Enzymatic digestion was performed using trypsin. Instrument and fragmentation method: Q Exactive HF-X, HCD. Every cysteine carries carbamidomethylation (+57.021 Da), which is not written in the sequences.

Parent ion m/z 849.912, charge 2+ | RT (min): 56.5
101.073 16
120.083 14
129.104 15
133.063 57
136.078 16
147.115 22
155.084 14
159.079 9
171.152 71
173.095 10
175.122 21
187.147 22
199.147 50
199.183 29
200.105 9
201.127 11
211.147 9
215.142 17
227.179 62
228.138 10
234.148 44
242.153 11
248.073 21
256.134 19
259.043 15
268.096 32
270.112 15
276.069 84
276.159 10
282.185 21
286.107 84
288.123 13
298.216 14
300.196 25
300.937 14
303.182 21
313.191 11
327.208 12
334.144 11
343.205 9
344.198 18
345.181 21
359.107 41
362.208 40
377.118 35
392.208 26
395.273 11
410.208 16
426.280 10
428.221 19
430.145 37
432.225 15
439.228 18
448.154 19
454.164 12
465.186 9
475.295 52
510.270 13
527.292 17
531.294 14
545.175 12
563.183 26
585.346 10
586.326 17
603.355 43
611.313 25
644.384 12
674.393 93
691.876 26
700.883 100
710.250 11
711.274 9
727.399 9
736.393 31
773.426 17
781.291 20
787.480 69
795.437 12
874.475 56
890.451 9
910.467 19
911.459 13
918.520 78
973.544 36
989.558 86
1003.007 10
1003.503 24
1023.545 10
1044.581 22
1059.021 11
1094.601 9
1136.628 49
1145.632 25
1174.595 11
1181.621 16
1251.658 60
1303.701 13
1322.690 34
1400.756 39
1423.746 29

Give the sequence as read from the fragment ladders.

Precursor (2+) at m/z 849.912: neutral mass 1697.809 Da.

y series (read from the C-terminus; start 19.018, water plus a proton):
y1 147.115: +128.097 = K
y2 234.148: +87.033 = S
y3 362.208: +128.060 = Q
y4 475.295: +113.087 = L/I
y5 603.355: +128.060 = Q
y6 674.393: +71.038 = A
y7 787.480: +113.087 = L/I
y8 918.520: +131.040 = M
y9 989.558: +71.038 = A
y10 1136.628: +147.070 = F
y11 1251.658: +115.030 = D
y12 1322.690: +71.032 = A
y13 1423.746: +101.056 = T
From the end of the y ladder to the whole peptide (MH+): 275.07 = a mass that would fit C(+57.02) + D

Stepping through the b ions from the N-terminus, beginning from a proton (1.007):
b2 276.069: +275.062 = a mass that would fit C(+57.02) + D
b3 377.118: +101.049 = T
b4 448.154: +71.036 = A
b5 563.183: +115.029 = D
b6 710.250: +147.067 = F
b7 781.291: +71.041 = A

Reading, N- to C-terminus: [275.062]TADFAMLAQLQSK (unresolved stretches are given as masses). Any L could be I.

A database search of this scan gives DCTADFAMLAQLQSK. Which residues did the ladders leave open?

The gap of 275.062 is DC[Carbamidomethyl], calculated 275.058.
Peptide mass: 1697.775 Da (calculated).

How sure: 99%
Interpreted peaks: y6 = 674.39, y9 = 989.56, b2 = 276.07, y8 = 918.52, y7 = 787.48, y11 = 1251.66, y4 = 475.30, y10 = 1136.63, y2 = 234.15, y5 = 603.36, b3-H2O = 359.11, y3 = 362.21, b4-H2O = 430.15, b3 = 377.12, y12 = 1322.69, y13 = 1423.75, b5 = 563.18, y1 = 147.12, a2 = 248.07, y3-NH3 = 345.18, b7 = 781.29, b4 = 448.15, y3-H2O = 344.20, y5-NH3 = 586.33, Imm-Q = 101.07, y1-H2O = 129.10, int(TAD-H2O) = 270.11, Imm-F = 120.08, int(TA-H2O) = 155.08, int(TAD) = 288.12, b5-H2O = 545.18, int(ADF) = 334.14, b6 = 710.25, int(LAQ) = 313.19, int(QL) = 242.15, int(LAQL) = 426.28, int(TA) = 173.10, y5-H2O = 585.35, int(AQ) = 200.11, int(DFAM) = 465.19
Further peaks fit a co-eluting peptide: LLAPGTTAVTELVEQR (2+), giving y1 = 175.12, b2 = 227.18, b3 = 298.22, y2 = 303.18, b4 = 395.27, y3 = 432.23, y4 = 531.29, y5 = 644.38, y6 = 773.43, y7 = 874.48, y8 = 973.54, y9 = 1044.58, y10 = 1145.63, y12 = 1303.70, y13 = 1400.76